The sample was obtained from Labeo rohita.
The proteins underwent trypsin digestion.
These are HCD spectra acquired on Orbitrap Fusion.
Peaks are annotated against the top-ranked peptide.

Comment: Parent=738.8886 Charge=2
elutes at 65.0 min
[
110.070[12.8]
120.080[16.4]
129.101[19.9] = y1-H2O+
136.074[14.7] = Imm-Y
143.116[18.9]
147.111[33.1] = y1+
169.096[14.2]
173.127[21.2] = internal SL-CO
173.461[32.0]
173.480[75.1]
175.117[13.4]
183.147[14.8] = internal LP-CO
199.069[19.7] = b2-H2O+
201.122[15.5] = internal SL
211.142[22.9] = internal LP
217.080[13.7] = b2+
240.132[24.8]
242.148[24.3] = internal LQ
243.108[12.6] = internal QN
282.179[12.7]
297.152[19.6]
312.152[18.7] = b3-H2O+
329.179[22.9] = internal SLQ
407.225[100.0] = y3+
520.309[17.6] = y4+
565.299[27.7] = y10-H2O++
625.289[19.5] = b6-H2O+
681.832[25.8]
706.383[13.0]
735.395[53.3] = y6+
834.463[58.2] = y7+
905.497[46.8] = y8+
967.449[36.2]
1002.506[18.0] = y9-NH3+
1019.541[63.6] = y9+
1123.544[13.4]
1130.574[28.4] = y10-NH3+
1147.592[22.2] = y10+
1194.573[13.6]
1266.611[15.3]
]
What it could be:
1. ESLQNAVTNLPYK: 99%
Modified residues: none | Chemical formula: C65H105N17O22 | Calculated monoisotopic mass: 1475.7620 Da | Precursor mass error: +0.4 ppm | Order not shown by the fragments: E1-S2, T8-N9, P11-Y12